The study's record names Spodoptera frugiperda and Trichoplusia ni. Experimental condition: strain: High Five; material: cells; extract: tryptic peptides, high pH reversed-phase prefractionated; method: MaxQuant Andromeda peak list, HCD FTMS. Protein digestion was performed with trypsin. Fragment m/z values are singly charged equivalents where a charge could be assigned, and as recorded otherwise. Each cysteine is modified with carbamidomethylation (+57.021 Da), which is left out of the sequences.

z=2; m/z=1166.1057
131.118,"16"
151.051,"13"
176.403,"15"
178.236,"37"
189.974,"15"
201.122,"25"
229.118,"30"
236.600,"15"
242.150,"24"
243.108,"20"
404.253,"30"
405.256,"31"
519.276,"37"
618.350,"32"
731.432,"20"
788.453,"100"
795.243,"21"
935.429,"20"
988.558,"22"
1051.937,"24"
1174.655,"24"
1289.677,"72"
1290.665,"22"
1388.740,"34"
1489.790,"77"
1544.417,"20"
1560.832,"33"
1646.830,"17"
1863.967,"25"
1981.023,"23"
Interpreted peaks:
y4: 404.253
y5: 519.276
y6: 618.350
y7: 731.432
y8: 788.453
y10: 988.558
y17: 1646.830
b2: 229.118
a2: 201.122
Call: EVLQNTSATVDNASIGLVDSGLK
Confidence in the match: 0.90
Other candidates: n/a
PTMs: none; Formula: C98H167N27O38; Calculated monoisotopic mass: 2330.1965 Da; Protein match: Nucleolar protein dao-5-like (LOC113504951, A0A7E5WR87); Taxon: Trichoplusia ni; Order not shown by the fragments: E1-V2, L3-T6, S7-A13, S14-I15, S20-K23